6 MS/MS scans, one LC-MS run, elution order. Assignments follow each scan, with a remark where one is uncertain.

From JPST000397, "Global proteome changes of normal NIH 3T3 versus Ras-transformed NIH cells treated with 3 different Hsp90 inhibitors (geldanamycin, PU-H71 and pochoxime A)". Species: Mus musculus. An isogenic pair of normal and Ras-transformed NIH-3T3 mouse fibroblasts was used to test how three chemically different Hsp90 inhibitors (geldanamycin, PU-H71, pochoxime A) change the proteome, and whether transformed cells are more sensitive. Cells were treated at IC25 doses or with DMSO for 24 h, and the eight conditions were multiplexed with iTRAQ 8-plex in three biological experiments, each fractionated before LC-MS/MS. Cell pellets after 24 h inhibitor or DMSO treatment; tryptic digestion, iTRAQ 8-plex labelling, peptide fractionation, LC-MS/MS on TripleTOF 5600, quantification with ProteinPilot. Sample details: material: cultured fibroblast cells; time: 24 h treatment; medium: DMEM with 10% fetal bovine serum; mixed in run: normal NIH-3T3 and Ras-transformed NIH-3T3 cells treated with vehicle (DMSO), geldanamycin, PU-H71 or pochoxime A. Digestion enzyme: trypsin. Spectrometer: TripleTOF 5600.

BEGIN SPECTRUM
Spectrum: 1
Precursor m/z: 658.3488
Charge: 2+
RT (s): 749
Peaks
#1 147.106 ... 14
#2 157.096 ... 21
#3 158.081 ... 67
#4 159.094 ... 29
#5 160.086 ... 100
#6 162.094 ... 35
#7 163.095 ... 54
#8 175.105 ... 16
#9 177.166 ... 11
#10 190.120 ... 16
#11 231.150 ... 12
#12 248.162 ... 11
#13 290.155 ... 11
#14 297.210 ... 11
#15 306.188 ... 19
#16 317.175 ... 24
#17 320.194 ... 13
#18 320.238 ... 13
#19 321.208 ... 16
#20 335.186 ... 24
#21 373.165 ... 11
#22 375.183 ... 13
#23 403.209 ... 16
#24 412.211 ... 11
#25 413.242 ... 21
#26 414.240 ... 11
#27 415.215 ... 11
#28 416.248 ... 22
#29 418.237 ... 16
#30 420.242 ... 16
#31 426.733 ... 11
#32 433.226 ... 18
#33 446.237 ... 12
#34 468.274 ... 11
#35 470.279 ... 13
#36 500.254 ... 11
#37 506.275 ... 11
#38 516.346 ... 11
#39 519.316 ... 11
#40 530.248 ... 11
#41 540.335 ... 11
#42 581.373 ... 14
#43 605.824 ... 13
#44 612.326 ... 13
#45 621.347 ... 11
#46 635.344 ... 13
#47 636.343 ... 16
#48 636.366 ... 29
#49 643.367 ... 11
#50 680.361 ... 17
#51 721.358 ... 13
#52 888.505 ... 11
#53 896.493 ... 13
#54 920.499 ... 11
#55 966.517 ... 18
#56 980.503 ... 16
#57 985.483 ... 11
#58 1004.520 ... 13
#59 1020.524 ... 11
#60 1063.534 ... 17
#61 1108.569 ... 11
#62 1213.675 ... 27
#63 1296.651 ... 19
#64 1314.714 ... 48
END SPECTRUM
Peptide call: no confident match

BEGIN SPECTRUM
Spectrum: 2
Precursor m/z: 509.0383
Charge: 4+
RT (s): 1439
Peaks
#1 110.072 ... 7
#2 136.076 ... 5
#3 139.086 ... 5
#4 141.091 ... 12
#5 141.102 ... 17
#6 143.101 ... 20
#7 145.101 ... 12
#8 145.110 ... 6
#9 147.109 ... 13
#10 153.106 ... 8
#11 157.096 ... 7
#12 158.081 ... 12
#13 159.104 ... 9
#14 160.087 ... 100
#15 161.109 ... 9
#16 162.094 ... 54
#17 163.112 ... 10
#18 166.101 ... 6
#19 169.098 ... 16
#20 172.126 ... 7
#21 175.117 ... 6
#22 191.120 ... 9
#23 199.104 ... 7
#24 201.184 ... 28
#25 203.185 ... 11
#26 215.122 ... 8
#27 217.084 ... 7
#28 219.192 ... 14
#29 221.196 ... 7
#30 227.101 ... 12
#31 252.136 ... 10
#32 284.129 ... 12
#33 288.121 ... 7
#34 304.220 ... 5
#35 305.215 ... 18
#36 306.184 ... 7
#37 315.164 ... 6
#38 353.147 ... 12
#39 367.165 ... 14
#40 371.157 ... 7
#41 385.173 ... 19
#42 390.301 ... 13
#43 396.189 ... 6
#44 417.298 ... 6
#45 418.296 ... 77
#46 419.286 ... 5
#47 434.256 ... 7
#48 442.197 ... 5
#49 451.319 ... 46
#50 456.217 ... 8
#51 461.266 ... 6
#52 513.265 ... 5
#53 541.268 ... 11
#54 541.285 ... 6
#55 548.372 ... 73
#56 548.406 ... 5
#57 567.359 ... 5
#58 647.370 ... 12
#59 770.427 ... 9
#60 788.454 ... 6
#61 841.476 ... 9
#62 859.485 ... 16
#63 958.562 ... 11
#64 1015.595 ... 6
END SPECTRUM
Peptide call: no reliable match

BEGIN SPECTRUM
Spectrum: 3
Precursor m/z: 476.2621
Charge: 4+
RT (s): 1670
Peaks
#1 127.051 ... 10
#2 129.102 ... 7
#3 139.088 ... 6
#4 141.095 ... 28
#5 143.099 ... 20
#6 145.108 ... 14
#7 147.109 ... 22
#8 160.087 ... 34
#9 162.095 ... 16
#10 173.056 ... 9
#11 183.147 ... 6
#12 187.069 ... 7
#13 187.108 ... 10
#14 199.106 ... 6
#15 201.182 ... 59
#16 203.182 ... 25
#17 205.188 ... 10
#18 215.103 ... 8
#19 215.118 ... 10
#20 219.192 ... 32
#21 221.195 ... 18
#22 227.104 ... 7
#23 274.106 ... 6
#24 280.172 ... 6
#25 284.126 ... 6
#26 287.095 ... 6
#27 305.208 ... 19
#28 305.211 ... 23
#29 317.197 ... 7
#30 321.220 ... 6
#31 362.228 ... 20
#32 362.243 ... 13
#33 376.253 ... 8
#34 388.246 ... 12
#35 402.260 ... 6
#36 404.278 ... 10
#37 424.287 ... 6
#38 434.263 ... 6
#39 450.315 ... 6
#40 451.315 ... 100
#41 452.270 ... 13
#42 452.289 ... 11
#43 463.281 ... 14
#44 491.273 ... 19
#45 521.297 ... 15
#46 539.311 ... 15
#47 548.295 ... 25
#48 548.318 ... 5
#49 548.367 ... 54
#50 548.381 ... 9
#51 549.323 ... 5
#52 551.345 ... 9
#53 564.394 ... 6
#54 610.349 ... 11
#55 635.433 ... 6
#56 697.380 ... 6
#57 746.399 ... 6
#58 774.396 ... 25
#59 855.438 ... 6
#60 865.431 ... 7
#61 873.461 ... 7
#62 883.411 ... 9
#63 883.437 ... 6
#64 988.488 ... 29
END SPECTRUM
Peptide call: [+304.2054]-FSASGELGNGNIK[+304.2054] (confidence 75%)
Labelled peaks: 451.32 [y1]; 564.39 [y2]; 452.29 [b1]; 539.31 [b2]; 610.35 [b3]; 697.38 [b4]; 883.44 [b6]; 521.30 [b2-H2O]; 865.43 [b6-H2O]; 424.29 [a1]; 305.21 [intact tag]

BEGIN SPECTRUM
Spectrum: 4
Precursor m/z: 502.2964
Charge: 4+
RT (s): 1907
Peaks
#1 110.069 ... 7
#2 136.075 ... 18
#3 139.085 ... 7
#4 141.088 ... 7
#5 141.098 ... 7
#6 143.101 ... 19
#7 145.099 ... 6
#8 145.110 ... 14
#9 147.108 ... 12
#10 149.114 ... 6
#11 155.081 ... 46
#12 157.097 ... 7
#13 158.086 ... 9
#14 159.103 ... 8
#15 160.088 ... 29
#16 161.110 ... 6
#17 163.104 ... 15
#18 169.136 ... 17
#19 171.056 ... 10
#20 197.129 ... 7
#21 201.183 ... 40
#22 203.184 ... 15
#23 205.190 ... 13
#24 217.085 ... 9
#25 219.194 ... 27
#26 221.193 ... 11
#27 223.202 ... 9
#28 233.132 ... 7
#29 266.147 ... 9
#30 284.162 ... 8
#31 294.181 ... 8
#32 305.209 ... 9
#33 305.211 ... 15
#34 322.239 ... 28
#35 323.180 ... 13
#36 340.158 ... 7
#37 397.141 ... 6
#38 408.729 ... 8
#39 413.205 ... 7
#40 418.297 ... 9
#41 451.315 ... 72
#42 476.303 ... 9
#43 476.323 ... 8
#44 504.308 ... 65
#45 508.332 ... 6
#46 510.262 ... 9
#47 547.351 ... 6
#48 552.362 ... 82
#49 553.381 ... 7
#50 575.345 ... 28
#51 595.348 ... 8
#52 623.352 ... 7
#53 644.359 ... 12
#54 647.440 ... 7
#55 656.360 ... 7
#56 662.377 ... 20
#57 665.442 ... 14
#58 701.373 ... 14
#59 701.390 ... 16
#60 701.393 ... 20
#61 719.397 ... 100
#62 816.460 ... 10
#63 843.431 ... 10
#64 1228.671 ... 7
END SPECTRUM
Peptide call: unknown

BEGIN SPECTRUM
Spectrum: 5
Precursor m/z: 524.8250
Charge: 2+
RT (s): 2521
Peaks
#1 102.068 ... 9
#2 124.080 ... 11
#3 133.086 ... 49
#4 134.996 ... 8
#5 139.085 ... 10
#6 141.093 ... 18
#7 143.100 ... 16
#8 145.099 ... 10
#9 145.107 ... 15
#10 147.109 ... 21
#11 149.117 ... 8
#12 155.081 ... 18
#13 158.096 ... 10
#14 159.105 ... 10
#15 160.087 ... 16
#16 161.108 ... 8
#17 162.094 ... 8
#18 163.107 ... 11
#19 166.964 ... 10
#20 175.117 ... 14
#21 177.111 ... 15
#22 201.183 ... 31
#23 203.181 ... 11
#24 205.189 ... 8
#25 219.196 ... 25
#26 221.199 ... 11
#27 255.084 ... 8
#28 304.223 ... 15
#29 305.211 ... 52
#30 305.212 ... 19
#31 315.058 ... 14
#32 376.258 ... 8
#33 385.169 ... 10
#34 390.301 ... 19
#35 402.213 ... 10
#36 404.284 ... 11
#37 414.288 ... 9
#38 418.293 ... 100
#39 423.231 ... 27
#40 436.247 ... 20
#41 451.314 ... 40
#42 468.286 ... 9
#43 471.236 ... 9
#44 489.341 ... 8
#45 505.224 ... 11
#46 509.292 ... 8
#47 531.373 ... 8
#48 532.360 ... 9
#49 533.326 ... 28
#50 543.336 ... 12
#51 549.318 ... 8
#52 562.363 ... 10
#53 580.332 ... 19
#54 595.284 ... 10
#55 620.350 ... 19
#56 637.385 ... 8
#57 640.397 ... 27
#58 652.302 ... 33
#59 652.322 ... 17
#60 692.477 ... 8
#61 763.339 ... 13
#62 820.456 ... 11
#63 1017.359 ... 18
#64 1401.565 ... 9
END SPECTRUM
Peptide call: no reliable match

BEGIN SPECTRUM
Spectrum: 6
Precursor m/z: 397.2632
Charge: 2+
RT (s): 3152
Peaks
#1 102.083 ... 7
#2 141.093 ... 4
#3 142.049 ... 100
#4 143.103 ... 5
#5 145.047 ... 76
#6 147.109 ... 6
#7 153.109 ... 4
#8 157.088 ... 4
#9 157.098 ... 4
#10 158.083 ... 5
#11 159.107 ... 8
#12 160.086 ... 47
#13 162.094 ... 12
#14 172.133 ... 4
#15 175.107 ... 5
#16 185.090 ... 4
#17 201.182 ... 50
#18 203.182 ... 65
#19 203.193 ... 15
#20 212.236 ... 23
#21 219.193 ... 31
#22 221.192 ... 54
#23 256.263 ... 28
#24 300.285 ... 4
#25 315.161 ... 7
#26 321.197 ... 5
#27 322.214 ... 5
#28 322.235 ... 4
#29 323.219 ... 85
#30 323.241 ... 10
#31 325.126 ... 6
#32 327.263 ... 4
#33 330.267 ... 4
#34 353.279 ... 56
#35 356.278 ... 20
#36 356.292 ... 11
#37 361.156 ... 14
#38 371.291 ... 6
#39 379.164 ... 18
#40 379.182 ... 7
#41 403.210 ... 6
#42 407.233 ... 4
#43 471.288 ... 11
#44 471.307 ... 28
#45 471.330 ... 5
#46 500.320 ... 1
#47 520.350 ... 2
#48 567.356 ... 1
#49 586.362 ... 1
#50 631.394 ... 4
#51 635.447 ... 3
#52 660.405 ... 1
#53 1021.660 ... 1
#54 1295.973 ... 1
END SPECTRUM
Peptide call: not identified